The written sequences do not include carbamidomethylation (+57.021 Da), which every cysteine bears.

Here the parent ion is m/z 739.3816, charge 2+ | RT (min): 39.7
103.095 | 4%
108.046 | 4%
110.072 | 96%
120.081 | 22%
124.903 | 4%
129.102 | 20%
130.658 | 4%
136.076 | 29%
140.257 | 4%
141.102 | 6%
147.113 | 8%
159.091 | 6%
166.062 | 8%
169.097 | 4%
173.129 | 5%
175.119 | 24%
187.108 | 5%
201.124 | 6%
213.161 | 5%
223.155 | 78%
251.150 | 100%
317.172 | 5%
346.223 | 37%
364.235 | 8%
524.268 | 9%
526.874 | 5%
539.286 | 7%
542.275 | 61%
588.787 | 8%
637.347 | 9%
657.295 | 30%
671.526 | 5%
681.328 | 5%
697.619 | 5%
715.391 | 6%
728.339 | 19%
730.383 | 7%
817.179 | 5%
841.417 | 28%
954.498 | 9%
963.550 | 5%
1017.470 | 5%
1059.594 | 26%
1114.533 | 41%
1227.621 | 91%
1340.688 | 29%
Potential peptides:
1) HLLCLLAN[Deamidated]GFYR (confidence 99%)
Modified residues: deamidation on N8; Chemical formula: C68H104N18O17S; Theoretical neutral mass: 1476.7548 Da; Error: -4.1 ppm; Bonds covered: 9 of 11; Source protein: DNA repair protein complementing XP-C cells (XPC, Q01831); Taxon: Homo sapiens; Order taken from the database: G9-Y11
Explained peaks: 110.07 [Imm-H], 120.08 [Imm-F], 136.08 [Imm-Y], 175.12 [y1], 223.16 [a2], 251.15 [b2], 346.22 [b3-H2O], 364.24 [b3], 524.27 [b4], 542.28 [y4], 637.35 [b5], 657.30 [y5], 728.34 [y6], 730.38 [prec-H2O 2+], 841.42 [y7], 954.50 [y8], 1114.53 [y9], 1227.62 [y10], 1340.69 [y11]

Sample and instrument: Species sampled: Homo sapiens. Experimental condition: run type: fraction series; strain: Hep3B; material: cells; health: hepatocellular carcinoma; method: Q Exactive, data-dependent LC-MS/MS; fraction: fraction 19. The peptide ions were fragmented by HCD.